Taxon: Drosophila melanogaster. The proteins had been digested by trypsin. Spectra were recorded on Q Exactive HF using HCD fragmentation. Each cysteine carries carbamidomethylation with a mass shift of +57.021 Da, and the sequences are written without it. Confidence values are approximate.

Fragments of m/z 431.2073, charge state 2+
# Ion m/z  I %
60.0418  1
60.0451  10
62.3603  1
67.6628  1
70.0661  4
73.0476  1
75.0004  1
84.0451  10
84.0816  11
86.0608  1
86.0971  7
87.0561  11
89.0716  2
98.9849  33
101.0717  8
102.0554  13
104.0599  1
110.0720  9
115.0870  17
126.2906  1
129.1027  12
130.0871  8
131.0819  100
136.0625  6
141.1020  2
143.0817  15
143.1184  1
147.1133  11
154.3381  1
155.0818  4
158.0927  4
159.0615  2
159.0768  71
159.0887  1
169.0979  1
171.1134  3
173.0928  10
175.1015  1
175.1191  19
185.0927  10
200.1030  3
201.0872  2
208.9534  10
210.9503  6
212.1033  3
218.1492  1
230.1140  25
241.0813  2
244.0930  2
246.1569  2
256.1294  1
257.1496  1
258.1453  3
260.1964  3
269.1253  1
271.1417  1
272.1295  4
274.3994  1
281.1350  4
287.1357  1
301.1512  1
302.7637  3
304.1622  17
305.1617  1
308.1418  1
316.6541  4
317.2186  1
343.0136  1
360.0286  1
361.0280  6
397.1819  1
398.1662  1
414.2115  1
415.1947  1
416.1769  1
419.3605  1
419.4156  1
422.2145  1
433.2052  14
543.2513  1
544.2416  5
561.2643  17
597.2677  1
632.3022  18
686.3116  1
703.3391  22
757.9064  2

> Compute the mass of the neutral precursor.
In daltons, 860.400, from (m/z − 1.00728) × 2.

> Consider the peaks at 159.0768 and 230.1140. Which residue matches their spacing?
Taking the difference yields 71.0372, in agreement with alanine (A), residue mass 71.0371.

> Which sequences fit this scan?
SAAAQEER - 0.99

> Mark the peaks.
60.0451 a1, 84.0451 immonium E-H2O, 101.0717 immonium Q, 102.0554 immonium E, 115.0870 int(AA-CO), 131.0819 a2, 143.0817 int(AA), 158.0927 y1-NH3, 159.0768 b2, 175.1191 y1, 200.1030 int(AQ), 212.1033 b3-H2O, 230.1140 b3, 271.1417 int(AAQ), 272.1295 y4-H2O(2+), 281.1350 y4(2+), 287.1357 y2-NH3, 301.1512 b4, 304.1622 y2, 308.1418 y5-NH3(2+), 316.6541 y5(2+), 415.1947 y3-H2O, 416.1769 y3-NH3, 433.2052 y3, 543.2513 y4-H2O, 544.2416 y4-NH3, 561.2643 y4, 632.3022 y5, 686.3116 y6-NH3, 703.3391 y6

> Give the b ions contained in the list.
b2, b3 and b4.

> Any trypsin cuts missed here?
It has none.

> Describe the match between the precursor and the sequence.
A theoretical m/z of 431.2067 puts the error at +1.4 ppm.